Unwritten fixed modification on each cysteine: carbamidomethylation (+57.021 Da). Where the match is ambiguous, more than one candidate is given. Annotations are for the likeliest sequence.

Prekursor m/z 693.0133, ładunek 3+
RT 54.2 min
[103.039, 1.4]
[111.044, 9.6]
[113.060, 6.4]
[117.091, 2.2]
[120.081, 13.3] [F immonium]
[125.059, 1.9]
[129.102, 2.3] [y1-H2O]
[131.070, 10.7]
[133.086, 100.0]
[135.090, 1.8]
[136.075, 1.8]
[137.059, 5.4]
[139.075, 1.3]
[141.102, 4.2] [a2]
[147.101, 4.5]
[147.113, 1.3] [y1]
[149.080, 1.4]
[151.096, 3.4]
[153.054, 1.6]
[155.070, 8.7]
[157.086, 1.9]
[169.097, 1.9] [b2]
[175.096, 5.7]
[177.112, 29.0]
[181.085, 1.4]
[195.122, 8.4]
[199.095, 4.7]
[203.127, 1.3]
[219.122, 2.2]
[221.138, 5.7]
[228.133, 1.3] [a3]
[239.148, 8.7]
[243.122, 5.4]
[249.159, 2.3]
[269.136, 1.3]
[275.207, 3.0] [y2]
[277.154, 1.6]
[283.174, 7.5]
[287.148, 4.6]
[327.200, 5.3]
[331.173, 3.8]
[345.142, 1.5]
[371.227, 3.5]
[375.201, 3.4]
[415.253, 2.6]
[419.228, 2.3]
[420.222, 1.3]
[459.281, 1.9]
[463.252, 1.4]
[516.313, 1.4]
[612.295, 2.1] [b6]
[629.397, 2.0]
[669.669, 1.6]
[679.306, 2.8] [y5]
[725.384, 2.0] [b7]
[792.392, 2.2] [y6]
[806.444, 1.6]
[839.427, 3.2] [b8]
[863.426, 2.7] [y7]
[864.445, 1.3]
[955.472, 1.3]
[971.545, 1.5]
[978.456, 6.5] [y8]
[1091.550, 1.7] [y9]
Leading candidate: APSQEVLNFLDALCEDKK
Match confidence: probable, 90%
Other possibilities: n/a
Elemental formula: C90H145N23O31S
Precursor mass error: -0.8 ppm
Explained intensity: 15%
Cleavages seen: 11 of 17
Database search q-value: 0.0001
Protein match: Probable alpha,alpha-trehalose-phosphate synthase [UDP-forming] 7 (TPS7, Q9LMI0)
Precursor neutral mass: 2076.018 Da

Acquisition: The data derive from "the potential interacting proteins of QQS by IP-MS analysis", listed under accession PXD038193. Source species: Arabidopsis thaliana. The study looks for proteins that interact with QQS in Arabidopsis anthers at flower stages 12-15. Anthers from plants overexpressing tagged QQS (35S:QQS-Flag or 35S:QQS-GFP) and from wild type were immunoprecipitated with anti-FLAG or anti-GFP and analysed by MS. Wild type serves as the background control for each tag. Sample details: material: anthers; time: flower stage 12-15; genotype: wild type; extract: anti-FLAG immunoprecipitation. Proteins were subjected to digestion with trypsin. The peptide ions were fragmented by HCD; the mass spectrometer was LTQ.